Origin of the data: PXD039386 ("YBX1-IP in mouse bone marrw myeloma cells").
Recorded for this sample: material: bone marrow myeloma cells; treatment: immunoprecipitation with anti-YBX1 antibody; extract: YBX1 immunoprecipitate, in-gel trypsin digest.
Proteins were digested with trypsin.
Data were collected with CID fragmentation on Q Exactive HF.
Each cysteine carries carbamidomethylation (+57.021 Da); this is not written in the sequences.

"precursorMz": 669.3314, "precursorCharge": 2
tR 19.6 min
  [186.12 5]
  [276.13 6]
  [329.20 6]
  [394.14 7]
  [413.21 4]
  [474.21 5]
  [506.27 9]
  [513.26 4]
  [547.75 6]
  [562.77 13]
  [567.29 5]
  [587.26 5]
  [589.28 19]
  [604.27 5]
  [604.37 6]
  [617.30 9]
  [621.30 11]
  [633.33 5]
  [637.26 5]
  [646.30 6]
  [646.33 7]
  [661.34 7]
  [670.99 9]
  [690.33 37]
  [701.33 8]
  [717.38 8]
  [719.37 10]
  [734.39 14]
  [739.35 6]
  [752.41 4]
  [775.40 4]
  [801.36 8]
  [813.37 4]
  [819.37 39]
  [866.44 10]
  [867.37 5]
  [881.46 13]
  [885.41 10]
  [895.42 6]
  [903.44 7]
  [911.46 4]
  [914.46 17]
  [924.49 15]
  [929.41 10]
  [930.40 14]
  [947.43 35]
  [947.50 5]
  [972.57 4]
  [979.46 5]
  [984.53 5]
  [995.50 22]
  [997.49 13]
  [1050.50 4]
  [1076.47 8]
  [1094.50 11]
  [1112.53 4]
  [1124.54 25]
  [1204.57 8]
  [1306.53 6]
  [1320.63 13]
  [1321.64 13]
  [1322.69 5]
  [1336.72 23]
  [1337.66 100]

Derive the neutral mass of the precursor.
The m/z less the proton mass (1.00728), all multiplied by 2, is 1336.648 Da.

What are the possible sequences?
NVENFLDACKK
Certainty: 99%

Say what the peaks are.
506.27 → y4
621.30 → y5
734.39 → y6
881.46 → y7
995.50 → y8
1124.54 → y9
562.77 → y9^2
604.27 → b5
885.41 → b8-H2O
186.12 → a2
1337.66 → p